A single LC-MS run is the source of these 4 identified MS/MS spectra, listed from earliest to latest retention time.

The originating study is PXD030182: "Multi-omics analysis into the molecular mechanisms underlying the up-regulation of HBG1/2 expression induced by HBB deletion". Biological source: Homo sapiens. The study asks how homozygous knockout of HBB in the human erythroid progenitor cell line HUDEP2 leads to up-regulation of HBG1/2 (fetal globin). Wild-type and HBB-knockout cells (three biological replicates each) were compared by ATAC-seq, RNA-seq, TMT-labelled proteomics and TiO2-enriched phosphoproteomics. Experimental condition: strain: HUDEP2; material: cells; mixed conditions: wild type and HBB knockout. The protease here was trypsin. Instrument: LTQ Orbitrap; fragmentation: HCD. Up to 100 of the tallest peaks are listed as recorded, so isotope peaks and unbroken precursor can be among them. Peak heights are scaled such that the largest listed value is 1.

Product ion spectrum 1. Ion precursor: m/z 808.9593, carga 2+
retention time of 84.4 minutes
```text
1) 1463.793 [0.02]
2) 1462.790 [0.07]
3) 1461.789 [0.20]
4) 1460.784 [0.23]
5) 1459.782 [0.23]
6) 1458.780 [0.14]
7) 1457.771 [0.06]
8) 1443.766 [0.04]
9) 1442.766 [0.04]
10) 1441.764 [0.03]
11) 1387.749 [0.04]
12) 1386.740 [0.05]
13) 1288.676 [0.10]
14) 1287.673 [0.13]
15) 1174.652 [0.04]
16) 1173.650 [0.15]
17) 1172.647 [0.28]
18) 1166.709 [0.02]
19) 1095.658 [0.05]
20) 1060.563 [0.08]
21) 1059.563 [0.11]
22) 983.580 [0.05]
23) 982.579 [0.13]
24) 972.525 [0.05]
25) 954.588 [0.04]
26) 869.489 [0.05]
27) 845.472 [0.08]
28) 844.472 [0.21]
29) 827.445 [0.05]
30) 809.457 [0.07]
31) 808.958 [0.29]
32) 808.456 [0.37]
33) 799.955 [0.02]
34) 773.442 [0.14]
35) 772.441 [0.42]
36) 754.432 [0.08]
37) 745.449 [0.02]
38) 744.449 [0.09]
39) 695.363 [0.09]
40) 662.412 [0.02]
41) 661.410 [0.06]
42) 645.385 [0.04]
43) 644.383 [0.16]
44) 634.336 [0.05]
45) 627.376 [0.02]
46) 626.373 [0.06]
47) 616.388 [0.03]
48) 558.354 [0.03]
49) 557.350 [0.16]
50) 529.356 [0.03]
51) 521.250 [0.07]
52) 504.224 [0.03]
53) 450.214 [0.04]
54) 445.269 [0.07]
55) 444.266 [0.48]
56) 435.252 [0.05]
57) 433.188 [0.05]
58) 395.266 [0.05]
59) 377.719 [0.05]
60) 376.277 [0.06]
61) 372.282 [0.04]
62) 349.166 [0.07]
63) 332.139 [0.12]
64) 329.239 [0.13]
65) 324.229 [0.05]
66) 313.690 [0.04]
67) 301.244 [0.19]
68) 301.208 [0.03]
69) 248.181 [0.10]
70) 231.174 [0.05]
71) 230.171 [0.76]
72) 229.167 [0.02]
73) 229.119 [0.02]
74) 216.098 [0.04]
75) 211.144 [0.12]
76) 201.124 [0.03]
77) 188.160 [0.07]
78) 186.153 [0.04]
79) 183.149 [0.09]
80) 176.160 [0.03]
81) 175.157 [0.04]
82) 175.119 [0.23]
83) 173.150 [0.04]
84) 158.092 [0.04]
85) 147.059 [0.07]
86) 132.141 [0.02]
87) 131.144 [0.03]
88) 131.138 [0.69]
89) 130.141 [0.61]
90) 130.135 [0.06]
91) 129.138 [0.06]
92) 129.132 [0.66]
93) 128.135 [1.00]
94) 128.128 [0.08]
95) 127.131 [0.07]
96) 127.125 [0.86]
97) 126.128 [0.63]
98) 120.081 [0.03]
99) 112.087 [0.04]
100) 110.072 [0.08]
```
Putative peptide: [+229.1629]-VDLSQPLIATC[+71.0371]R selected as M+1
Certainty: fairly confident
Fragment assignments: y1 175.12 | y2 349.17 | y3 450.21 | y4 521.25 | y5 634.34 | y7 844.47 | y8 972.53 | y9 1059.56 | y10 1172.65 | y11 1287.67 | b1 329.24 | b2 444.27 | b3 557.35 | b4 644.38 | b5 772.44 | b6 869.49 | b7 982.58 | b8 1095.66 | b9 1166.71 | y1-NH3 158.09 | y2-NH3 332.14 | y3-NH3 433.19 | y4-NH3 504.22 | y7-NH3 827.45 | b4-H2O 626.37 | b5-H2O 754.43 | a1 301.24 | a3 529.36 | a4 616.39 | a5 744.45 | a7 954.59 | precursor²⁺ 808.46 | int. PL-CO 183.15 | int. LS 201.12 | int. PL 211.14 | int. SQ 216.10 | int. DL 229.12 | int. PLI 324.23 | int. PLIA 395.27 | Imm-R-NH3 112.09 | tag ion 230.17 | tag reporter 126.13 | tag reporter 127.13 | tag reporter 127.13 | tag reporter 128.13 | tag reporter 128.14 | tag reporter 129.13 | tag reporter 129.14 | tag reporter 130.14 | tag reporter 130.14 | tag reporter 131.14 | tag reporter 131.14 | tag reporter isotope 132.14 | tag ion isotope 231.17 | b2 isotope 445.27 | b3 isotope 558.35 | b4-H2O isotope 627.38 | b4 isotope 645.39 | a5 isotope 745.45 | b5 isotope 773.44 | precursor²⁺ isotope 808.96 | precursor²⁺ 2nd isotope 809.46 | y7 isotope 845.47 | b7 isotope 983.58 | y9 isotope 1060.56 | y10 isotope 1173.65 | y10 2nd isotope 1174.65 | y11 isotope 1288.68

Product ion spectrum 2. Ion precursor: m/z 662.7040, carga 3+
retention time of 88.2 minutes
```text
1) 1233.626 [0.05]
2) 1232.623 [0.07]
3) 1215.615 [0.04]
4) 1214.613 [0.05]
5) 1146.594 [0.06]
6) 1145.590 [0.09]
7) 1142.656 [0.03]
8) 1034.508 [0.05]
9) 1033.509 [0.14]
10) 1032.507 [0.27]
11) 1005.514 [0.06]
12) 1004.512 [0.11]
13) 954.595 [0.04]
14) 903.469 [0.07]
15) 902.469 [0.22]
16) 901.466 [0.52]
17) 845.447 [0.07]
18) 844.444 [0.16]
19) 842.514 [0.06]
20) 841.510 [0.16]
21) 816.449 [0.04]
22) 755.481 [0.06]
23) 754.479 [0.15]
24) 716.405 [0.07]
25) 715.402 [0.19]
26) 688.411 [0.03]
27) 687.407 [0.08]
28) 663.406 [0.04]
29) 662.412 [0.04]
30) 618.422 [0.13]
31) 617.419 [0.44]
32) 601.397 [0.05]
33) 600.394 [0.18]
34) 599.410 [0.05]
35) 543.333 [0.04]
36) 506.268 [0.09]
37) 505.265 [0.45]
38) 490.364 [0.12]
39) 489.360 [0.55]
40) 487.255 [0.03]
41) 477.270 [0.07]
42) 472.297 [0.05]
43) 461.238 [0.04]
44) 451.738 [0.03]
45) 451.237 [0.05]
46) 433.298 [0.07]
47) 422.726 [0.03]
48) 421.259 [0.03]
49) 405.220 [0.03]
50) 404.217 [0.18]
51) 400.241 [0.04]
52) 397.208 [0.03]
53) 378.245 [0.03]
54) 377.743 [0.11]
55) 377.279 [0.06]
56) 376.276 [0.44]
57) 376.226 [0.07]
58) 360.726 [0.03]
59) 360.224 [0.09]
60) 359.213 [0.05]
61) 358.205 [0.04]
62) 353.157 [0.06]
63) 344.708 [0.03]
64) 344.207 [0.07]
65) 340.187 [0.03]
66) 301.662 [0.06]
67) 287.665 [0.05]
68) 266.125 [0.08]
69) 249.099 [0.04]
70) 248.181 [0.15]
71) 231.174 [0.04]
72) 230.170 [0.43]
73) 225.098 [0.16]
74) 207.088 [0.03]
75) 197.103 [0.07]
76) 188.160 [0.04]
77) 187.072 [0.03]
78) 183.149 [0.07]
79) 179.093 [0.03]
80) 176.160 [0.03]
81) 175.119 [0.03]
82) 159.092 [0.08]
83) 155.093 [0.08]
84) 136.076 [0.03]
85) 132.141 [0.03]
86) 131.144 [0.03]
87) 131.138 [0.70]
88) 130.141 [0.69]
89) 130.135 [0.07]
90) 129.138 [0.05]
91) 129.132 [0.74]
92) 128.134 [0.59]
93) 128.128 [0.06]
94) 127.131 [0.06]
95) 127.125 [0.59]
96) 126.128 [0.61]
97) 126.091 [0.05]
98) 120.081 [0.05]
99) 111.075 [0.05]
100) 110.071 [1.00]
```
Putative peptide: [+229.1629]-C[+71.0371]TPIEGMLSHQLK[+229.1629]
Certainty: fairly confident
Fragment assignments: y1 376.28 | y2 489.36 | y3 617.42 | y4 754.48 | y4²⁺ 377.74 | y5 841.51 | y5²⁺ 421.26 | y6 954.60 | y8 1142.66 | b1 404.22 | b2 505.27 | b4 715.40 | b5 844.44 | b6 901.47 | b7 1032.51 | b8 1145.59 | b9 1232.62 | y3-H2O 599.41 | y3-NH3 600.39 | b2-H2O 487.26 | b9-H2O 1214.61 | a1 376.23 | a2 477.27 | a4 687.41 | a5 816.45 | a7 1004.51 | int. EG 187.07 | int. SH-CO 197.10 | int. SH-H2O 207.09 | int. SH 225.10 | int. HQ 266.13 | int. PIE 340.19 | int. SHQ 353.16 | int. PIEG 397.21 | Imm-H 110.07 | tag ion 230.17 | tag reporter 126.13 | tag reporter 127.13 | tag reporter 127.13 | tag reporter 128.13 | tag reporter 128.13 | tag reporter 129.13 | tag reporter 129.14 | tag reporter 130.14 | tag reporter 130.14 | tag reporter 131.14 | tag reporter 131.14 | Imm-H isotope 111.08 | tag reporter isotope 132.14 | tag ion isotope 231.17 | y1 isotope 377.28 | y4²⁺ isotope 378.25 | b1 isotope 405.22 | y2 isotope 490.36 | b2 isotope 506.27 | y3-NH3 isotope 601.40 | y3 isotope 618.42 | a4 isotope 688.41 | b4 isotope 716.41 | y4 isotope 755.48 | y5 isotope 842.51 | b5 isotope 845.45 | b6 isotope 902.47 | b6 2nd isotope 903.47 | a7 isotope 1005.51 | b7 isotope 1033.51 | b7 2nd isotope 1034.51 | b8 isotope 1146.59 | b9-H2O isotope 1215.62 | b9 isotope 1233.63

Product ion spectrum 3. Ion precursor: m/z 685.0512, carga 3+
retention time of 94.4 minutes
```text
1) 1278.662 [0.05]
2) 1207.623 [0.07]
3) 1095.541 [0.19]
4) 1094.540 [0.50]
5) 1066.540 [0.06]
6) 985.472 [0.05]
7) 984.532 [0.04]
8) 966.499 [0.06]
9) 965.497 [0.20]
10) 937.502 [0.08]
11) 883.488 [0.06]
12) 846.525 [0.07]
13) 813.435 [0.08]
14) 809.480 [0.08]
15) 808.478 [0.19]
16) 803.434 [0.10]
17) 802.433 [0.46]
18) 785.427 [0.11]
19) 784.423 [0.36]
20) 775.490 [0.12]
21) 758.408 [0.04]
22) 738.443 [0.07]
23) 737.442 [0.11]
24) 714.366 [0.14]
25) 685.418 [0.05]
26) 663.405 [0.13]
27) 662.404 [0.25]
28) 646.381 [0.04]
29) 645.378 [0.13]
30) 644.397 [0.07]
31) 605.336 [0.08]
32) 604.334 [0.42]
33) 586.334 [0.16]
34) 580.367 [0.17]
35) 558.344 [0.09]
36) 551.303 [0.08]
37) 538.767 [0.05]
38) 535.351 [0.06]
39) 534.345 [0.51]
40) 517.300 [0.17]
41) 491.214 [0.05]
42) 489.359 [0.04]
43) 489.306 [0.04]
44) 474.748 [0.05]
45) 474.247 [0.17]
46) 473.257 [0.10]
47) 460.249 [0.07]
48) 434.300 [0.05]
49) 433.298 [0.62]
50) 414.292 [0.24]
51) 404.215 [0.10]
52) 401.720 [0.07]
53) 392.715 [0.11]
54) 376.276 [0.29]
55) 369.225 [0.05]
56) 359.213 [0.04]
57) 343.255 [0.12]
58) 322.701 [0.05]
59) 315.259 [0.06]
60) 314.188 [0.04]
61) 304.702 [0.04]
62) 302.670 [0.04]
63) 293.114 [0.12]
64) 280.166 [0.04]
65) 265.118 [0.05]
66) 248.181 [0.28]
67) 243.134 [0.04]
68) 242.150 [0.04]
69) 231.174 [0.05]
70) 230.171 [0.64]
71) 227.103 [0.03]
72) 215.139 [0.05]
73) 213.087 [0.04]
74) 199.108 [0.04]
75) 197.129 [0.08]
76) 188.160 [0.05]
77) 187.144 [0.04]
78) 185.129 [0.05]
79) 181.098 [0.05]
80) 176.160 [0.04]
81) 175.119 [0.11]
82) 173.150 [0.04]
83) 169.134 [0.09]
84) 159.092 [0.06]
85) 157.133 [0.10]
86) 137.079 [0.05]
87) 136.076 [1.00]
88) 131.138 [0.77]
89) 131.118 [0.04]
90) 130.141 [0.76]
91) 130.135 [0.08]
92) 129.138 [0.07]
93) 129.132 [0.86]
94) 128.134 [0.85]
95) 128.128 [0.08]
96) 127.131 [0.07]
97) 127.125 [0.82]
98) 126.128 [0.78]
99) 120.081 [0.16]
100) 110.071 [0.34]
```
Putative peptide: [+229.1629]-C[+71.0371]LSPTYELALQTGK[+229.1629]
Certainty: fairly confident
Fragment assignments: y1 376.28 | y2 433.30 | y3 534.35 | y4 662.40 | y5 775.49 | y6 846.53 | b1 404.22 | b2 517.30 | b3 604.33 | b5 802.43 | b6 965.50 | b7 1094.54 | b8 1207.62 | b9 1278.66 | y4-H2O 644.40 | y4-NH3 645.38 | y4-H2O²⁺ 322.70 | b5-H2O 784.42 | a2 489.31 | a6 937.50 | a7 1066.54 | int. LA-CO 157.13 | int. PT-H2O 181.10 | int. LA 185.13 | int. PT 199.11 | int. EL-CO 215.14 | int. LQ 242.15 | int. EL 243.13 | int. TY 265.12 | int. YE 293.11 | int. PTYE 491.21 | Imm-Y 136.08 | tag ion 230.17 | tag reporter 126.13 | tag reporter 127.13 | tag reporter 127.13 | tag reporter 128.13 | tag reporter 128.13 | tag reporter 129.13 | tag reporter 129.14 | tag reporter 130.14 | tag reporter 130.14 | tag reporter 131.14 | Imm-Y isotope 137.08 | tag ion isotope 231.17 | y2 isotope 434.30 | y3 isotope 535.35 | b3 isotope 605.34 | y4-NH3 isotope 646.38 | y4 isotope 663.41 | b5-H2O isotope 785.43 | b5 isotope 803.43 | b6 isotope 966.50 | b7 isotope 1095.54

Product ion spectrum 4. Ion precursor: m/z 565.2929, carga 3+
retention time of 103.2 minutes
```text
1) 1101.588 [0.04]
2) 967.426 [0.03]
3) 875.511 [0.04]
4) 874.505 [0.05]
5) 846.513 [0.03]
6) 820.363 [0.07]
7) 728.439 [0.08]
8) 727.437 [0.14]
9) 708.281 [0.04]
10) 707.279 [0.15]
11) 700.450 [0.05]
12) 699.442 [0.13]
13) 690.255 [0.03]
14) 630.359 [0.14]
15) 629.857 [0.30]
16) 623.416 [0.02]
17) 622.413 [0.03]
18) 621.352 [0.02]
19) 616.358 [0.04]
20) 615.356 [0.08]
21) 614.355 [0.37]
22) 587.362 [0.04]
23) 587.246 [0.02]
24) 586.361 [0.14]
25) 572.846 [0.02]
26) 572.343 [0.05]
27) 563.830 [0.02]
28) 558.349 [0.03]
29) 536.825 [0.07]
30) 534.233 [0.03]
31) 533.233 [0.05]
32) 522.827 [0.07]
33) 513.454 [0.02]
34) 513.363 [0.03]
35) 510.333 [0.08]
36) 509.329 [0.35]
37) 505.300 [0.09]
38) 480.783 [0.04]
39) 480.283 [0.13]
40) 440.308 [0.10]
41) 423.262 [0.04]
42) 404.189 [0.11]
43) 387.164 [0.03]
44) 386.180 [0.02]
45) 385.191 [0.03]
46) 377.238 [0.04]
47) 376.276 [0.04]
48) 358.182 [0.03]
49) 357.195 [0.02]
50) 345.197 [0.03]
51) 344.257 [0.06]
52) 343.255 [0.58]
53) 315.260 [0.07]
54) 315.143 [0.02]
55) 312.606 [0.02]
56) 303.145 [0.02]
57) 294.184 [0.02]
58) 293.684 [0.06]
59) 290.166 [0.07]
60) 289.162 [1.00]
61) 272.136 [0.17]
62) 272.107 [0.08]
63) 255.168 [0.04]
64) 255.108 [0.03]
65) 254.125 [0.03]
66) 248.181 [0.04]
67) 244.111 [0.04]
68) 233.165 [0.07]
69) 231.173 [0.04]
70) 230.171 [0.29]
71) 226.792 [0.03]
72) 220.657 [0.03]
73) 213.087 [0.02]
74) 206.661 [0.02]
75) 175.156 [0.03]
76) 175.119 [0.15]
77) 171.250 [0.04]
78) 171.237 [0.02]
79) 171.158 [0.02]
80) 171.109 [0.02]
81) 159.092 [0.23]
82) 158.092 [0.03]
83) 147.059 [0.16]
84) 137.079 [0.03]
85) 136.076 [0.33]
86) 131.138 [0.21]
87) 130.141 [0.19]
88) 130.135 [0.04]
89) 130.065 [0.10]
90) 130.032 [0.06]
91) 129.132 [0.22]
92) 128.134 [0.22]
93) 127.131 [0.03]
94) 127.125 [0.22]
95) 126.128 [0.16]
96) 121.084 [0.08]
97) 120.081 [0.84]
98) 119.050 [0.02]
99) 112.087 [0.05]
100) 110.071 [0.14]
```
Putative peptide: [+229.1629]-LPC[+71.0371]IFIC[+71.0371]EN[+0.9840]NR
Certainty: fairly confident
Fragment assignments: y1 175.12 | y2 289.16 | y3 404.19 | y4 533.23 | y5 707.28 | y6 820.36 | y7 967.43 | b1 343.26 | b2 440.31 | b3 614.36 | b4 727.44 | b5 874.51 | y1-NH3 158.09 | y2-NH3 272.14 | y3-H2O 386.18 | y3-NH3 387.16 | y5-NH3 690.26 | a1 315.26 | a3 586.36 | a4 699.44 | a5 846.51 | int. PC[+71.0371]-CO 244.11 | int. PC[+71.0371] 272.11 | int. PC[+71.0371]I 385.19 | Imm-R-NH3 112.09 | Imm-F 120.08 | tag ion 230.17 | tag reporter 126.13 | tag reporter 127.13 | tag reporter 127.13 | tag reporter 128.13 | tag reporter 129.13 | tag reporter 130.14 | tag reporter 130.14 | tag reporter 131.14 | Imm-F isotope 121.08 | tag ion isotope 231.17 | y2 isotope 290.17 | b1 isotope 344.26 | y4 isotope 534.23 | a3 isotope 587.36 | b3 isotope 615.36 | b3 2nd isotope 616.36 | a4 isotope 700.45 | y5 isotope 708.28 | b4 isotope 728.44 | b5 isotope 875.51